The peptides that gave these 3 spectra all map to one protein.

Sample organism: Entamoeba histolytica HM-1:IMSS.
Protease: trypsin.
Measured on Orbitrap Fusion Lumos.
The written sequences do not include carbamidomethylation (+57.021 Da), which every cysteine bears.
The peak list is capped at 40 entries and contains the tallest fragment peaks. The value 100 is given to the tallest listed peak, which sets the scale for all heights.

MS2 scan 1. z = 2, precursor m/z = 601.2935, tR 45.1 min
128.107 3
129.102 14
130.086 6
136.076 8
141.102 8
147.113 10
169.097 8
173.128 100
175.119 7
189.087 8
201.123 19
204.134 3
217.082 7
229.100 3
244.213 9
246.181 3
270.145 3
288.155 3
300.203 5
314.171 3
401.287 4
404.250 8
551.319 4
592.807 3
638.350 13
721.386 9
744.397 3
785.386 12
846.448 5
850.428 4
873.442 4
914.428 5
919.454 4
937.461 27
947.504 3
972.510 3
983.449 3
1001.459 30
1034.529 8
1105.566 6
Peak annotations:
147.11  y1
246.18  y2
404.25  y4
551.32  y5
638.35  y6
785.39  y7
914.43  y8
1001.46  y9
201.12  b2
288.16  b3
129.10  y1-H2O
130.09  y1-NH3
721.39  y7-CH4SO
850.43  y8-CH4SO
937.46  y9-CH4SO
983.45  y9-H2O
270.15  b3-H2O
173.13  a2
189.09  internal SE-CO
217.08  internal SE
Call: SISEM(+15.99)SFGTVK
Confidence: 99%

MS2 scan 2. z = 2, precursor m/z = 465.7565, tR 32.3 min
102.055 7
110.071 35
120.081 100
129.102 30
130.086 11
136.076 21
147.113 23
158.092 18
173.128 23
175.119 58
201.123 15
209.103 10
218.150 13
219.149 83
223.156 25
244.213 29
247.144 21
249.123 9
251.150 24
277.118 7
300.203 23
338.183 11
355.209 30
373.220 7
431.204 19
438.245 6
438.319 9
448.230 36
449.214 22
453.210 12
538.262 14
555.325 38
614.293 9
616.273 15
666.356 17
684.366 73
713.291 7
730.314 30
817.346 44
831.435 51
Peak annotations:
147.11  y1
218.15  y2
355.21  y3
555.33  y5
684.37  y6
831.44  y7
247.14  b2
129.10  y1-H2O
130.09  y1-NH3
201.12  y2-NH3
338.18  y3-NH3
666.36  y6-H2O
219.15  a2
209.10  internal HA
223.16  internal LH-CO
249.12  internal FE-CO
251.15  internal LH
277.12  internal FE
102.06  imm. E
110.07  imm. H
120.08  imm. F
Call: VFESLHAK
Confidence: 99%
Apparently also in the isolation window: LSNYYDR (2+, m/z 465.72): y1 175.12, y3 453.21, y4 616.27, y5 730.31, y6 817.35

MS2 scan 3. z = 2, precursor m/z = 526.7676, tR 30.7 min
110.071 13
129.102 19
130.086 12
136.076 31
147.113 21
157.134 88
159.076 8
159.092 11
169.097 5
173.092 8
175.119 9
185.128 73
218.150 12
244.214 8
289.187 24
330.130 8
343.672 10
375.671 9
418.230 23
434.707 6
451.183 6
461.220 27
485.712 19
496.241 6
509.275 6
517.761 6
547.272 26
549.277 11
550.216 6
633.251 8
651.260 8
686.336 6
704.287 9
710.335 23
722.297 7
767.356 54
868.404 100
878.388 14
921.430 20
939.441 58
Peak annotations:
147.11  y1
218.15  y2
289.19  y3
418.23  y4
547.27  y5
710.34  y6
767.36  y7
868.40  y8
434.71  y8^2
939.44  y9
185.13  b2
129.10  y1-H2O
130.09  y1-NH3
375.67  y7-NH3^2
921.43  y9-H2O
461.22  y9-H2O^2
157.13  a2
517.76  precursor-H2O^2
159.08  internal TG
173.09  internal AT
330.13  internal EEA
451.18  internal TGYE
136.08  imm. Y
Call: IATGYEEAAK
Confidence: 99%

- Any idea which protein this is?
  T-complex protein 1 subunit epsilon (EHI_155450, C4LW96).

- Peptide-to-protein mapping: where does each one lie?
  IATGYEEAAK (130-139), SISEMSFGTVK (353-363), VFESLHAK (501-508).

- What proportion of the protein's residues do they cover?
  5%, that is 29 of 536 residues.